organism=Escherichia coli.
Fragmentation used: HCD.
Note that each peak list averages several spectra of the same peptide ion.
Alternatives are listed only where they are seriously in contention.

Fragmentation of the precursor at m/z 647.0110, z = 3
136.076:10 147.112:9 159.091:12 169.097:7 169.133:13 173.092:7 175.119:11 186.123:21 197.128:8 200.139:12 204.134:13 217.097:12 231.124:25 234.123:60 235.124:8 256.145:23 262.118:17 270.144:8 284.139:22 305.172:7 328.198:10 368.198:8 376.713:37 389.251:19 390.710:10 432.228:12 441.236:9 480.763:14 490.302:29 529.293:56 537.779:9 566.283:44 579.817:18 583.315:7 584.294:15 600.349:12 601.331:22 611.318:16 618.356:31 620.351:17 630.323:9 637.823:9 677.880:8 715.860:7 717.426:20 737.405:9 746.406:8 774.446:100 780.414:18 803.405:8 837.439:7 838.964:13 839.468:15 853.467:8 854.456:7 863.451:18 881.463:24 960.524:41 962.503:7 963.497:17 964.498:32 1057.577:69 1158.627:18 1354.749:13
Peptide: NFGKHPVTPWGVQTK(+58.01)GK, very likely, 90%
Mods: carboxymethylation on K15; Chemical formula: C89H135N25O24; Theoretical neutral mass: 1938.0112 Da; Matched intensity: 32%; Backbone bonds with an ion: 7 of 16; Protein match: Large ribosomal subunit protein uL2 (rplB, P60422); Location: 239-255; Taxon: Escherichia coli
Ion assignments: a2 (234.12), b5-H2O (566.28), b8 (881.46), y5-H2O (601.33), b5-NH3++ (284.14), y2-H2O (186.12), b8-H2O (863.45), b7 (780.41), b2 (262.12), b11++ (611.32), b5 (584.29), b9-H2O++ (480.76), y2 (204.13), imm. W (159.09), b8-H2O++ (432.23), b7++ (390.71), b8++ (441.24), y1 (147.11), a2 isotope (235.12), a8 (853.47), a8 isotope (854.46)